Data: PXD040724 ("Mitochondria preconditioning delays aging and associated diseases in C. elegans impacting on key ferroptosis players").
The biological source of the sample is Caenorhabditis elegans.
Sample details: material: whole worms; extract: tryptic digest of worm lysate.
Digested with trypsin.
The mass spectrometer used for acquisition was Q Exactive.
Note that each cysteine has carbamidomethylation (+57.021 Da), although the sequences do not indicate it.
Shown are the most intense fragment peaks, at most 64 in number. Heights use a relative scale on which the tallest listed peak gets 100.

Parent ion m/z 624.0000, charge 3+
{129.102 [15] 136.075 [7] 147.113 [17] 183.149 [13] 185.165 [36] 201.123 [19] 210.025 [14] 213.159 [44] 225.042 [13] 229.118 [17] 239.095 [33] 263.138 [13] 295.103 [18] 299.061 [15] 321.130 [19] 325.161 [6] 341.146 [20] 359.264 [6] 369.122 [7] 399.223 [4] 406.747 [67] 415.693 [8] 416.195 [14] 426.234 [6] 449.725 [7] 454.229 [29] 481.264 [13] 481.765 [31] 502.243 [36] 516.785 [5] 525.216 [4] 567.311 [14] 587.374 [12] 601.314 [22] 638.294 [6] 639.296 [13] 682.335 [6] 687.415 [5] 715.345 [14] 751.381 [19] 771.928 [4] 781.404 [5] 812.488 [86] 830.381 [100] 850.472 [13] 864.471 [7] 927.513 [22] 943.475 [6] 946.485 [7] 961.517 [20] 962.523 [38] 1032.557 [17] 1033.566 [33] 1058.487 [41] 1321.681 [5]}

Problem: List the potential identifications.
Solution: MRVDVNDLDPQDIIVK, 99%

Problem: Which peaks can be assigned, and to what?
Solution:
ion	m/z
b7	830.38
y7	812.49
y7++	406.75
int(IV)	213.16
b9	1058.49
int(IV-CO)	185.17
b4	502.24
int(LDPQ)	454.23
b5	601.31
y8	927.51
int(DPQ)	341.15
int(DL-CO)	201.12
int(DL)	229.12
y1	147.11
y1-H2O	129.10
int(PQDII)	567.31
b6	715.35
y5	587.37
b7++	415.69
b8	943.48
y3	359.26

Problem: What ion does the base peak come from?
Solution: Peak m/z 830.381 -> b7: the first 7 residues (MRVDVND), charge 1+.